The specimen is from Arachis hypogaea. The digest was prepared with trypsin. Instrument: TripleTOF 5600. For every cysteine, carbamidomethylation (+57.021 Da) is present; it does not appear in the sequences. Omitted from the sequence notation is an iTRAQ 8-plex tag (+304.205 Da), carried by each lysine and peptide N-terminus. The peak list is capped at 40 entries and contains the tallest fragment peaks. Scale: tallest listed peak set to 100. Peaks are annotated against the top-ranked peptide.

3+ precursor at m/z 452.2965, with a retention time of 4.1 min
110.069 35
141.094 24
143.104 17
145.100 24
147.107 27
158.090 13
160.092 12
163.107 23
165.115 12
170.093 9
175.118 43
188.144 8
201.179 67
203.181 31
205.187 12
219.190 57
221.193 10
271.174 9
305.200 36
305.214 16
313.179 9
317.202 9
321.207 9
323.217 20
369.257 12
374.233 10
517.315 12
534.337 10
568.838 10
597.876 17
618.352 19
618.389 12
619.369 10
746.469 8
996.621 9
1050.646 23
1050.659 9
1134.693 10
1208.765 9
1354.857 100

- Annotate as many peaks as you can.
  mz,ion
158.090,y1-NH3+
175.118,y1+
271.174,y2-NH3+
369.257,b1++
534.337,b5++
618.352,y6+
996.621,b4+
1354.857,p+

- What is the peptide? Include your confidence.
  KTSAAIR
Estimated probability: 0.99
Close rivals: nothing close

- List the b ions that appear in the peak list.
  b1, b4 and b5.

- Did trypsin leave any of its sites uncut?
  Uncut after K1; total 1.

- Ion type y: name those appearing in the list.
  y1 and y6.